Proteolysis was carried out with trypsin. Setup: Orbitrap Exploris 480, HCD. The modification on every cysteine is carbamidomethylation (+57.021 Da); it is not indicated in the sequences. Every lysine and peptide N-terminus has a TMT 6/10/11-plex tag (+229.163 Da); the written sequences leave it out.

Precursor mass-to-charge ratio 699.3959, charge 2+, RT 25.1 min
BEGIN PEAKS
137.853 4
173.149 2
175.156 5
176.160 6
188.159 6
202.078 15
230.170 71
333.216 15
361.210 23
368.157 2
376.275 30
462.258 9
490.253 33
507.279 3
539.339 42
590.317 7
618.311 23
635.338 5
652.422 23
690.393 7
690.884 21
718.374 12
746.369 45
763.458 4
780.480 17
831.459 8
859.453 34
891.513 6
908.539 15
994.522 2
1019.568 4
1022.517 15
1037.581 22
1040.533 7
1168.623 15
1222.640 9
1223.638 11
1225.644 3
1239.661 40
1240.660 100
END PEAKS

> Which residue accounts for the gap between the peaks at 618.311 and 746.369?
The spacing comes out at 128.058. That corresponds to glutamine (Q), residue mass 128.059.

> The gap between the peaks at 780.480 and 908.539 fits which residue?
A difference of 128.059 is observed; it matches glutamine (Q), residue mass 128.059.

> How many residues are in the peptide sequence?
Its length is 7 residues.

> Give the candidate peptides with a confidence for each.
MEQQIYK
ID confidence: near certain, 99%

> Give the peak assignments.
230.170 -> cleaved tag | 746.369 -> b4 | 539.339 -> y2 | 859.453 -> b5 | 490.253 -> b2 | 376.275 -> y1 | 652.422 -> y3 | 618.311 -> b3 | 361.210 -> b1 | 1037.581 -> y6 | 690.884 -> parent-NH3^2 | 780.480 -> y4 | 908.539 -> y5 | 333.216 -> a1 | 1022.517 -> b6 | 718.374 -> a4 | 462.258 -> a2 | 831.459 -> a5 | 590.317 -> a3 | 690.393 -> parent-H2O^2 | 891.513 -> y5-NH3 | 763.458 -> y4-NH3 | 1019.568 -> y6-H2O | 994.522 -> a6

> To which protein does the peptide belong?
Oxidoreductase (AOB46_11095, A0A0N0ZUK2, Chryseobacterium indologenes), residues 1 to 7 (not unique: other genes encoding it, 3).